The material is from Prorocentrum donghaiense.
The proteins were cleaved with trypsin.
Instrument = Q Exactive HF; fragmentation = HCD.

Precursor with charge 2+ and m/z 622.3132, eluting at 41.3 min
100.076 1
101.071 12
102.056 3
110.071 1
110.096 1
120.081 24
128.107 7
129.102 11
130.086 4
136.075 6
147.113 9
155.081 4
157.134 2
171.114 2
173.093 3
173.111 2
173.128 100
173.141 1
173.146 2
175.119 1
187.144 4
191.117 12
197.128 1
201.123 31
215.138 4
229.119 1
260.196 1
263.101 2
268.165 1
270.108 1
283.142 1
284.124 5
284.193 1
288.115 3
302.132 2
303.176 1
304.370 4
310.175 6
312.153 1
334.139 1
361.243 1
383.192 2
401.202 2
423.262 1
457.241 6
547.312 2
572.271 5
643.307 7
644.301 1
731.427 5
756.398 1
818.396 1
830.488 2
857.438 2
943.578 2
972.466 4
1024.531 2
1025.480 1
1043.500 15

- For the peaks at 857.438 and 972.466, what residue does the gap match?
  Measured gap 115.028 versus residue mass 115.027: a match to aspartate (D).

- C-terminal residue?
  That is lysine (K).

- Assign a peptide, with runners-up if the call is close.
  {"TVADTIADFYK": "99%"}

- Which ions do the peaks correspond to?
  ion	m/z
imm(F)	120.081
y_1-H2O	129.102
y_1-NH3	130.086
imm(Y)	136.075
y_1	147.113
int(VA)	171.114
a_2	173.128
int(TI-CO)	187.144
int(TI-H2O)	197.128
b_2	201.123
int(TI)	215.138
int(DF)	263.101
y_2	310.175
int(ADF)	334.139
int(ADTI)	401.202
y_3	457.241
y_4	572.271
y_5	643.307
y_6	756.398
y_7	857.438
y_8	972.466
y_9	1043.500

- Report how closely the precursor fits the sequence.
  Theory gives m/z 622.3139; the error is then -1.1 ppm.

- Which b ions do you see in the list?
  b2.

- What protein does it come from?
  Uncharacterized protein (PCOR1329_LOCUS31940, A0ABN9SRE8, Prorocentrum cordatum), residues 113 to 123.

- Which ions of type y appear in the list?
  y1, y2, y3, y4, y5, y6, y7, y8 and y9.